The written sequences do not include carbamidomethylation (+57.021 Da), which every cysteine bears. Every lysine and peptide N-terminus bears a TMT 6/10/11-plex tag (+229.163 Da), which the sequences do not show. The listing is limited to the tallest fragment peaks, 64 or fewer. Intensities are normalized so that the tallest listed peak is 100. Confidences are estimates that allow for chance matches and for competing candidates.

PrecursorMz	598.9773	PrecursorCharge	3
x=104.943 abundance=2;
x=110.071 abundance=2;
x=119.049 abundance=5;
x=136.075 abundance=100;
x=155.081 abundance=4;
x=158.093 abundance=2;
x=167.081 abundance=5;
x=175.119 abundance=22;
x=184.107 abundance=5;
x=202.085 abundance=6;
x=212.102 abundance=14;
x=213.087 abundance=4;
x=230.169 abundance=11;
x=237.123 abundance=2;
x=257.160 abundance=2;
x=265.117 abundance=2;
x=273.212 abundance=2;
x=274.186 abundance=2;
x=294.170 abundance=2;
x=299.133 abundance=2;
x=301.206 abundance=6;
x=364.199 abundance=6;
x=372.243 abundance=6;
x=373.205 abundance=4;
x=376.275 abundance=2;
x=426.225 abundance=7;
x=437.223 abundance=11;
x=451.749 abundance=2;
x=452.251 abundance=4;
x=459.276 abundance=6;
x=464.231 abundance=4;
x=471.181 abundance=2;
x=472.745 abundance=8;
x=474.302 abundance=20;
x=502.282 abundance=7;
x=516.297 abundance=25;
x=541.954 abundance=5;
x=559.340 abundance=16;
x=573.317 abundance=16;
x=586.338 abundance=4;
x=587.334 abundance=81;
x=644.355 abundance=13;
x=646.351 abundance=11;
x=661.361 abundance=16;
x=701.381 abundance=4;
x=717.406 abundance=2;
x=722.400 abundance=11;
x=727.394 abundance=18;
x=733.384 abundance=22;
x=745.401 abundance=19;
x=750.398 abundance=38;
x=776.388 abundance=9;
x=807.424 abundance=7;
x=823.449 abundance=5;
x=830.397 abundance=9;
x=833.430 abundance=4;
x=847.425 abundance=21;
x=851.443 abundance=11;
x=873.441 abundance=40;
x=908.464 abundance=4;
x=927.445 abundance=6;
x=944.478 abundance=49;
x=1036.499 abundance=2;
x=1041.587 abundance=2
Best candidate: AASGAYTPNSGDTVVR
How sure: 0.99
Elemental formula: C73[13C]4H124N21[15N]O27
Error: -0.6 ppm
Bonds covered: 13 of 15
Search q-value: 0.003
Termini: one end was not made by the enzyme
Order taken from the database: G11-D12, T13-V14
Assigned peaks:
ion	m/z
y1 +R	175.119
y2 +V	274.186
y4 +TV	474.302
y6 +GD	646.351
y7 +S	733.384
y8 +N	847.425
y9 +P	944.478
y9++	472.745
b1 +A	301.206
b2 +A	372.243
b3 +S	459.276
b4 +G	516.297
b5 +A	587.334
b6 +Y	750.398
b7 +T	851.443
y1-NH3	158.093
y2-NH3	257.160
y8-NH3	830.397
y9-NH3	927.445
y9-NH3++	464.231
b7-H2O	833.430
a1	273.212
a5	559.340
a6	722.400
a7	823.449
int. PN-CO	184.107
int. PN	212.102
int. YT-CO	237.123
int. YT	265.117
int. PNS	299.133
int. PNSGD	471.181
Y immonium	136.075
intact tag	230.169

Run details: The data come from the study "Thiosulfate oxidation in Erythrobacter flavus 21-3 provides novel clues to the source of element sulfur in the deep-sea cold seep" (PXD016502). Organism: Qipengyuania flava. Conditions of this sample: strain: 21-3; genome: CP032228; material: cells; genotype: wild type; medium: 2216E marine broth in artificial seawater. The proteins had been digested by trypsin. Acquisition: HCD on Q Exactive Plus.